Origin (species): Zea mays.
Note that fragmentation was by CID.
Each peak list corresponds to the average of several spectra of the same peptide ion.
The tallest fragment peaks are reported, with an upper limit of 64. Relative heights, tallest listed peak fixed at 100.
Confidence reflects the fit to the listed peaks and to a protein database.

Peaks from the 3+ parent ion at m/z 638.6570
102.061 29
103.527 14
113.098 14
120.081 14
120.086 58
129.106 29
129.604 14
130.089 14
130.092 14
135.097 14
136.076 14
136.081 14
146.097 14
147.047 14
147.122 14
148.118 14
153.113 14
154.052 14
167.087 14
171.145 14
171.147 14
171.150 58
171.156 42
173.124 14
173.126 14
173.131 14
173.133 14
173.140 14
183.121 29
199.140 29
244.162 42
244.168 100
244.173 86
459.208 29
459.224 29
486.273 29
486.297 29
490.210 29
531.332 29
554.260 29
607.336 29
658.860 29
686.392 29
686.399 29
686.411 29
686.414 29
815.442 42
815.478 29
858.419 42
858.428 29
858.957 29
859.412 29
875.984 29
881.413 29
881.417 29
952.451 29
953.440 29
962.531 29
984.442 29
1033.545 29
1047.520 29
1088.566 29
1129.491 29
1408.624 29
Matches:
* VVDM(+15.99)YKEAFESIEIPK: 0.90
PTMs: oxidation on M4 | Elemental formula: C87H136N18O28S | Calculated monoisotopic mass: 1912.9492 Da | Share of listed intensity explained: 33% | Stretches of unproven order: D3-E7, S11-I12, E13-I14, P15-K16
Annotation:
immonium F: 120.081
y(1)-H2O: 129.106
y(1)-NH3: 130.089
immonium Y: 136.076
a(2): 171.150
b(2): 199.140
y(2): 244.168
int(ESIE): 459.208
y(4): 486.297
y(6): 686.411
y(7): 815.442
y(14)²⁺: 858.419
b(7): 881.413
b(8): 952.451
b(8) iso1: 953.440
y(8): 962.531
y(9): 1033.545